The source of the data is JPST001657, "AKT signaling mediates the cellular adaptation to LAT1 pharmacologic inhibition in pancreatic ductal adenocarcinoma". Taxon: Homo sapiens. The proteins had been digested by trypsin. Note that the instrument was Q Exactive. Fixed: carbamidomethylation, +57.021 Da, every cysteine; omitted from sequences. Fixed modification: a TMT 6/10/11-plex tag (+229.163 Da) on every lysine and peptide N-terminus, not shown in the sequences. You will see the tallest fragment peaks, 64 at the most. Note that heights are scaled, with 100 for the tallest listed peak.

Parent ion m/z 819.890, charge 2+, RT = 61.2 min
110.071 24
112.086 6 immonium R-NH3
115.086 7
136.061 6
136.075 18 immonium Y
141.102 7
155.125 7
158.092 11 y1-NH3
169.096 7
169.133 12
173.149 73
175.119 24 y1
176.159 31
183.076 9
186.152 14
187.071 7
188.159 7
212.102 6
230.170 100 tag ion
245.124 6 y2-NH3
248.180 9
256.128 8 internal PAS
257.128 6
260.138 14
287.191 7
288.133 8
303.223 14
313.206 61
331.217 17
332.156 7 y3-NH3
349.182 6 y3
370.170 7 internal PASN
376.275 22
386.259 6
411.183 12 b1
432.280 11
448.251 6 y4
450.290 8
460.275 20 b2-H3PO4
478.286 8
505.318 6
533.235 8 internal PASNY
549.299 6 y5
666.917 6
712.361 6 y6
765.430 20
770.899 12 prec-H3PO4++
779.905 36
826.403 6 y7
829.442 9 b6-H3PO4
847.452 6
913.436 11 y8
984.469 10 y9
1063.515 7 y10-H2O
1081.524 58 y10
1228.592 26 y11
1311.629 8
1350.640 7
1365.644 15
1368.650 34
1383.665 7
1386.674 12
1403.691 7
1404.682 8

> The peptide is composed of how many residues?
It contains 12 residues.

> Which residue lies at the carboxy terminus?
Residue: arginine (R).

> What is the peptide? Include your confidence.
- T(+79.97)FPASNYTVSSR, high

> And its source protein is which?
Serine/threonine-protein kinase LATS1 (LATS1, O95835), residues 17 to 28.

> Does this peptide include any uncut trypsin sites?
None were missed.

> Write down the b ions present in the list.
b1.

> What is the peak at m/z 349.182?
Peak m/z 349.182 -> y3: the last 3 residues (SSR), charge 1+.